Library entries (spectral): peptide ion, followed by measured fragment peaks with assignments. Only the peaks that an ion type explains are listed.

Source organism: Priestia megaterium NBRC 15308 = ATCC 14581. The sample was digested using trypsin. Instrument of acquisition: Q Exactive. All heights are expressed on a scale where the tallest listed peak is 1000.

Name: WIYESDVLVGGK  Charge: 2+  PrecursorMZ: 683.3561
[272.176, 1000] <a2>
[159.091, 457] <immonium W>
[136.076, 272] <immonium Y>
[261.156, 255] <y3>
[129.102, 206] <y1-18>
[360.224, 174] <y4>
[147.113, 146] <y1>
[1066.532, 108] <y10>
[300.170, 107] <b2>
[473.309, 104] <y5>
[130.086, 99] <y1-17>
[774.435, 69] <y8>
[302.135, 62] <internal SDV>
[204.135, 53] <y2>
[572.378, 50] <y6>
[903.473, 49] <y9>
[415.217, 39] <internal SDVL>
[328.187, 23] <internal DVL>
Match probability: 99%

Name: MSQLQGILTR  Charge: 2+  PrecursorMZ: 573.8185
[86.097, 1000] <immonium L/I>
[101.071, 793] <immonium Q>
[84.045, 631] <immonium Q-17>
[559.357, 451] <y5>
[104.053, 315] <immonium M>
[687.413, 282] <y6>
[175.119, 269] <y1>
[389.250, 224] <y3>
[800.497, 204] <y7>
[329.128, 165] <b3-18>
[191.085, 128] <a2>
[276.165, 122] <y2>
[670.386, 113] <y6-17>
[669.405, 65] <y6-18>
[158.093, 61] <y1-17>
[347.137, 58] <b3>
[502.332, 46] <y4>
[219.080, 46] <b2>
[299.172, 42] <internal LQG>
[201.069, 40] <b2-18>
Match probability: 99%

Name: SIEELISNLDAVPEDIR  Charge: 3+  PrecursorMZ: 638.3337
[288.203, 1000] <y2>
[629.325, 743] <y5>
[173.128, 284] <a2>
[175.119, 148] <y1>
[342.129, 113] <internal PED>
[799.430, 101] <y7>
[201.123, 100] <b2>
[259.092, 83] <internal EE>
[202.082, 77] <internal SN>
[403.229, 77] <y3>
[372.176, 73] <internal IEE>
[441.197, 72] <b4-18>
[554.282, 72] <b5-18>
[459.208, 66] <b4>
[914.456, 61] <y8>
[532.271, 56] <y4>
[271.175, 53] <y2-17>
[728.394, 51] <y6>
[572.294, 46] <b5>
[612.298, 42] <y5-17>
[354.166, 38] <internal IEE-18>
[430.195, 38] <internal SNLD>
[243.133, 33] <internal IE>
[199.108, 33] <internal PE-28>
[229.118, 32] <internal LD>
[241.081, 32] <internal EE-18>
[183.113, 32] <b2-18>
[312.156, 32] <b3-18>
[227.103, 29] <internal PE>
[330.165, 29] <b3>
[158.092, 24] <y1-17>
[199.180, 22] <internal LI-28>
[455.215, 20] <internal PEDI>
[228.134, 20] <internal NL>
[300.156, 19] <internal LDA>
[187.071, 15] <internal DA>
[200.139, 15] <internal NL-28>
[485.261, 14] <internal IEEL>
[667.367, 14] <b6-18>
[197.128, 13] <internal VP>
[685.372, 13] <b6>
[215.138, 12] <internal IE-28>
[386.203, 11] <y3-17>
[326.170, 10] <internal VPE>
[227.175, 10] <internal LI>
Match probability: 99%

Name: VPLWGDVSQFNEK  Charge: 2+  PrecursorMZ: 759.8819
[120.081, 1000] <immonium F>
[197.129, 819] <b2>
[129.102, 524] <y1-18>
[169.134, 502] <a2>
[159.092, 486] <immonium W>
[1023.467, 406] <y9>
[537.265, 291] <y4>
[752.357, 287] <y6>
[851.420, 263] <y7>
[147.113, 242] <y1>
[390.198, 192] <y3>
[130.086, 189] <y1-17>
[310.213, 177] <b3>
[397.222, 148] <internal PLW>
[258.145, 126] <y2-18>
[276.155, 111] <y2>
[966.442, 107] <y8>
[292.200, 97] <b3-18>
[359.135, 80] <internal WGD>
Match probability: 99%

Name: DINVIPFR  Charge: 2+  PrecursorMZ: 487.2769
[201.123, 1000] <a2>
[86.097, 440] <immonium L/I>
[72.081, 392] <immonium V>
[70.066, 193] <immonium P>
[419.240, 145] <y3>
[229.118, 142] <b2>
[186.124, 133] <internal NV-28>
[175.119, 76] <y1>
[532.321, 74] <y4>
[88.040, 72] <a1>
[120.081, 58] <immonium F>
[343.161, 57] <b3>
[214.118, 55] <internal NV>
[87.056, 50] <immonium N>
[442.226, 21] <b4>
[305.161, 12] <y2-17>
[112.087, 11] <immonium R-17>
[228.134, 11] <internal IN>
Match probability: 90%